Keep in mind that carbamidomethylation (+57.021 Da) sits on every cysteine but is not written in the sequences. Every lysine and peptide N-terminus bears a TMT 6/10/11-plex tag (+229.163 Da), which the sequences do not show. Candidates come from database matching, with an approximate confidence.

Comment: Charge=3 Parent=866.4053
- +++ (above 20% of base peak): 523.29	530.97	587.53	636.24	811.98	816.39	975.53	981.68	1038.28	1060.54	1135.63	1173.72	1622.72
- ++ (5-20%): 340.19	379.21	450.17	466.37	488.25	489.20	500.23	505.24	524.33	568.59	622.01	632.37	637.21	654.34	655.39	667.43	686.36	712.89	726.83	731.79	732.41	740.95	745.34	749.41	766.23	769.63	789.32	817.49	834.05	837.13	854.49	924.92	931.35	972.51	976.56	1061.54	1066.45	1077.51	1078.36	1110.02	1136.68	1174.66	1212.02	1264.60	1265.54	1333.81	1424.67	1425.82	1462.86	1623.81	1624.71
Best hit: CNQIADELCECPELLGSGFR
Confidence: 99%
Modified residues: only the fixed ones; Formula: C105[13C]4H174N29[15N]O37S3; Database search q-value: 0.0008; Protein match: Glutamate--cysteine ligase catalytic subunit (Gclc, P97494); Position in protein: 605-624; Taxon: Mus musculus; Observed mass: 2596.194 Da
Interpreted peaks: [(379.21, "y3"), (466.37, "y4"), (523.29, "y5"), (636.24, "y6"), (749.41, "y7"), (975.53, "y9"), (488.25, "y9++"), (1135.63, "y10"), (568.59, "y10++"), (1264.60, "y11"), (1424.67, "y12"), (712.89, "y12++"), (769.63, "y13++"), (834.05, "y14++"), (632.37, "b3"), (745.34, "b4"), (816.39, "b5"), (931.35, "b6"), (1060.54, "b7"), (530.97, "b7++"), (1173.72, "b8"), (587.53, "b8++"), (1333.81, "b9"), (667.43, "b9++"), (1462.86, "b10"), (731.79, "b10++"), (1622.72, "b11"), (811.98, "b11++"), (924.92, "b13++"), (981.68, "b14++"), (1038.28, "b15++"), (1066.45, "b16++"), (1110.02, "b17++"), (1212.02, "b19++"), (505.24, "y5-H2O"), (972.51, "b14-H2O++"), (524.33, "y5 isotope"), (637.21, "y6 isotope"), (817.49, "b5 isotope"), (976.56, "y9 isotope"), (1061.54, "b7 isotope"), (1136.68, "y10 isotope"), (1174.66, "b8 isotope"), (1265.54, "y11 isotope"), (1425.82, "y12 isotope"), (1623.81, "b11 isotope")]

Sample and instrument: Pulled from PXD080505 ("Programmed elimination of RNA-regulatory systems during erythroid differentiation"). Species in the dataset: Homo sapiens and Mus musculus. The sample: material: sorted blood reticulocytes; method: TMT multiplexed, SPS-MS3 with FAIMS; fraction: BPRP fraction 09. Protein digestion was performed with trypsin. Fragmentation technique: CID. Fragment masses are of low resolution, good to about 0.5 m/z.